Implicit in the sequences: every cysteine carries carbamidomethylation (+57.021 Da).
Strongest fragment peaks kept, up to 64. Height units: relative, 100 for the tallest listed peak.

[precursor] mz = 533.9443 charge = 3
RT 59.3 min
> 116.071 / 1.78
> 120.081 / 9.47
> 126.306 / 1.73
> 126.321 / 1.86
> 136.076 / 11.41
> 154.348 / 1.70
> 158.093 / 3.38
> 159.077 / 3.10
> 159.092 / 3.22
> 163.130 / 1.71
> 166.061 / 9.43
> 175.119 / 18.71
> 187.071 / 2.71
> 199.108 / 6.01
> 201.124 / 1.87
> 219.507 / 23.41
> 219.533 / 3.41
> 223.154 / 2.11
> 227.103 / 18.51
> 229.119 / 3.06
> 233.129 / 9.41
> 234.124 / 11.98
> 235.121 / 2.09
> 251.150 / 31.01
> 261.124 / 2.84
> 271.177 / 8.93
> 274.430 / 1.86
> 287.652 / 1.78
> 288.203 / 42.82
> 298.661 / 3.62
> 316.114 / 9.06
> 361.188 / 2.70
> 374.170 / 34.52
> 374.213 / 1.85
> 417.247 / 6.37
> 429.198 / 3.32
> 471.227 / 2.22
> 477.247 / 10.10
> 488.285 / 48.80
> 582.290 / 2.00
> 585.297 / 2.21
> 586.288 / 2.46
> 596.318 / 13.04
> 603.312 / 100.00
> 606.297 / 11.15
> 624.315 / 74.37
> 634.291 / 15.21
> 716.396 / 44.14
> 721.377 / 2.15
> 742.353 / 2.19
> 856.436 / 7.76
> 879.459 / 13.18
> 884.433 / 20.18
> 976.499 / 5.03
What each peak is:
603.312 → y(5)
624.315 → b(5)
488.285 → y(4)
716.396 → y(6)
288.203 → y(2)
374.170 → internal PEF
251.150 → b(2)
884.433 → b(7)
175.119 → y(1)
227.103 → internal PE
634.291 → internal PEFPY
879.459 → y(7)
596.318 → a(5)
136.076 → immonium Y
477.247 → b(4)
120.081 → immonium F
233.129 → internal PY-CO
316.114 → internal DAE
271.177 → y(2)-NH3
856.436 → a(7)
417.247 → y(3)
199.108 → internal PE-CO
158.093 → y(1)-NH3
429.198 → internal IDAE
159.077 → internal DA-CO
229.119 → internal ID
261.124 → internal PY
187.071 → internal DA
361.188 → b(6)^2
586.288 → y(5)-NH3
471.227 → internal PEFP
585.297 → y(5)-H2O
223.154 → a(2)
235.121 → internal HP
201.124 → internal ID-CO
Candidates:
* IHPEFPYIDAEIR | 99%
Modifications: none | Theoretical neutral mass: 1598.8093 Da | Mass error: +1.1 ppm | Explained intensity: 86% | Bonds covered: 10 of 12 | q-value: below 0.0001 | Species: Drosophila melanogaster | Neutral mass: 1598.811 Da | Stretches of unproven order: I1-H2, P3-E4

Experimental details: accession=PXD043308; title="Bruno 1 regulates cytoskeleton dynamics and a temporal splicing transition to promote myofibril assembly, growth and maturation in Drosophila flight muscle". Derived from Drosophila melanogaster. Experimental condition: material: flight muscle. Protease: trypsin. Mass spectrometer: Q Exactive HF. Fragmentation method: HCD.